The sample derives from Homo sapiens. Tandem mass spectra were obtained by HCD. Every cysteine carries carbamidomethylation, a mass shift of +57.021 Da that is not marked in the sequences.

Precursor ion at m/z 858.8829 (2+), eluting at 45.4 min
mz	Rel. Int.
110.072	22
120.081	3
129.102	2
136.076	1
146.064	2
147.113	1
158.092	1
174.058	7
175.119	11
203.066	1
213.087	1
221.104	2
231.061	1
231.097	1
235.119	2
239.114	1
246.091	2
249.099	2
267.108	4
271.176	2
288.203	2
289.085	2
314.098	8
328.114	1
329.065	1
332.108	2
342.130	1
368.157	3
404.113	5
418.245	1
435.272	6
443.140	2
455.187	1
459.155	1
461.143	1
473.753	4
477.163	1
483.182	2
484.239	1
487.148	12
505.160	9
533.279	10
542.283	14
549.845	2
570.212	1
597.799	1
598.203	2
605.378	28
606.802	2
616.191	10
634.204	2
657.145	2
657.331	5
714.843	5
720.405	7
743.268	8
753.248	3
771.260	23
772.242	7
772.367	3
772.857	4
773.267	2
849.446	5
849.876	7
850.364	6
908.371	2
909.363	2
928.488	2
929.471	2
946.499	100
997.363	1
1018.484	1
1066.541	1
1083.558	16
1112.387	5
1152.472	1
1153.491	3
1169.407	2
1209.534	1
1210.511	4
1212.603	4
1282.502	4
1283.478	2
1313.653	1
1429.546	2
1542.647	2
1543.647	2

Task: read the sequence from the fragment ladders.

Precursor m/z 858.8829 at 2+ works out to 1715.751 Da neutral mass.

y series from the C-terminal end, starting value H2O + H+ (19.018):
y1 175.119: +156.101 = R
y2 288.203: +113.084 = L/I
y3 435.272: +147.069 = F
y5 605.378: +170.106 = a gap, perhaps A + V, or G + L/I
y6 720.405: +115.027 = D
y7 849.446: +129.041 = E
y8 946.499: +97.053 = P
y9 1083.558: +137.059 = H
y10 1212.603: +129.045 = E
y11 1313.653: +101.050 = T
Step from the final y ion to the whole peptide (MH+): 403.11 = a stretch of undetermined residues

b series | from N-terminus | start H+ (1.007):
b1 174.058: +173.051 = M with the terminal +42.01
b2 289.085: +115.027 = D
b3 404.113: +115.028 = D
b4 505.160: +101.047 = T
b5 634.204: +129.044 = E
b6 771.260: +137.056 = H
b8 997.363: +226.103 = a gap, perhaps E + P
b9 1112.387: +115.024 = D
b10 1169.407: +57.020 = G
b? 1542.647: +373.240 = a stretch of undetermined residues
Step from the final b ion to the whole peptide (MH+ - H2O): 156.10 = R

b 1169.407 plus y 435.272 differs from the neutral mass plus two protons by 113.09 = L/I

The matched sequence, (+42.01)-MDDTEHPEDGIFIR, has a theoretical mass of 1715.746 Da. The mass differences alone cannot distinguish L from I.

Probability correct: 99%
Explained peaks:
946.499: y8+
605.378: y5+
771.260: b6+
110.072: immonium H
1083.558: y9+
542.283: y9++
487.148: b4-H2O+
175.119: y1+
616.191: b5-H2O+
533.279: y9-H2O++
505.160: b4+
743.268: a6+
314.098: internal DDT-H2O
720.405: y6+
849.876: prec-H2O++
174.058: b1+
435.272: y3+
850.364: prec-NH3++
404.113: b3+
714.843: y12++
849.446: y7+
1112.387: b9+
657.331: y11++
1212.603: y10+
473.753: y8++
267.108: internal EH
368.157: internal TEH
120.081: immonium F
753.248: b6-H2O+
289.085: b2+
235.119: internal HP
332.108: internal DDT
146.064: a1+
929.471: y8-NH3+
928.488: y8-H2O+
483.182: internal DTEH
288.203: y2+
606.802: y10++
249.099: internal EH-H2O
1543.647: b13+ iso1
1169.407: b10+
634.204: b5+
1542.647: b13+
271.176: y2-NH3+
231.061: internal DD
1313.653: y11+
342.130: internal PED
418.245: y3-NH3+
203.066: internal DD-CO
597.799: y10-H2O++
997.363: b8+
239.114: internal EH-CO
213.087: internal TE-H2O
158.092: y1-NH3+
477.163: a4+
231.097: internal TE
1066.541: y9-NH3+